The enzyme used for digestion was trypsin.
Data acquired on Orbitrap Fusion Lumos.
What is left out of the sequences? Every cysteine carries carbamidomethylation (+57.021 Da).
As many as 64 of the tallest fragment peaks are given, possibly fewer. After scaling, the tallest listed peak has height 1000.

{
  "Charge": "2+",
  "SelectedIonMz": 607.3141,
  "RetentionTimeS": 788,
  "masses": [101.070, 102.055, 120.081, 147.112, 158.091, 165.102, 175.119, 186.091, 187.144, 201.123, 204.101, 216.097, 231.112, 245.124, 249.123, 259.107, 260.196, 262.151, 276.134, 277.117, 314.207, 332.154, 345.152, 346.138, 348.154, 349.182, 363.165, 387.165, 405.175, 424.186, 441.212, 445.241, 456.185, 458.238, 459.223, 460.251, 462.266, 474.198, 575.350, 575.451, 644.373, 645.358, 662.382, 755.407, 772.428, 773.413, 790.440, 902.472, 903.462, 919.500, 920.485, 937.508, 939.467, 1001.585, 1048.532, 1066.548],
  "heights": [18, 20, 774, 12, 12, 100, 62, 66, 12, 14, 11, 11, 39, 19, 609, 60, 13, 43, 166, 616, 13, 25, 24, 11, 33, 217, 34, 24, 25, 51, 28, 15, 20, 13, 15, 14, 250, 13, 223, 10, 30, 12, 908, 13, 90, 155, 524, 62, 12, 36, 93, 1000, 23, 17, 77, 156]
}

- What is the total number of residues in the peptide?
  The peptide has 10 residues.

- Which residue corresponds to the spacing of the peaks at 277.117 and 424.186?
  A residue mass of 147.068, that of phenylalanine (F), matches the observed gap of 147.069.

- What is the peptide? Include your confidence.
    FEFQSLLSSR (confidence 99%)

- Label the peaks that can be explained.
    101.07 immonium Q
  102.06 immonium E
  120.08 immonium F
  158.09 y_1-NH3
  175.12 y_1
  201.12 int SL
  216.10 int QS
  245.12 y_2-NH3
  249.12 a_2
  259.11 b_2-H2O
  262.15 y_2
  276.13 int FQ
  277.12 b_2
  314.21 int SLL
  332.15 y_3-NH3
  345.15 int FQS-H2O
  349.18 y_3
  363.17 int FQS
  387.17 int EFQ-H2O
  405.18 int EFQ
  424.19 b_3
  445.24 y_4-NH3
  460.25 y_8-H2O²⁺
  462.27 y_4
  575.35 y_5
  644.37 y_6-H2O
  645.36 y_6-NH3
  662.38 y_6
  772.43 y_7-H2O
  773.41 y_7-NH3
  790.44 y_7
  919.50 y_8-H2O
  920.49 y_8-NH3
  937.51 y_8
  1048.53 y_9-H2O
  1066.55 y_9

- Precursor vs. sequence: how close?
  The computed m/z is 607.3142; the error is therefore -0.2 ppm.

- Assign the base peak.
  m/z 937.508, ion y_8, the last 8 residues (FQSLLSSR), charge 1+.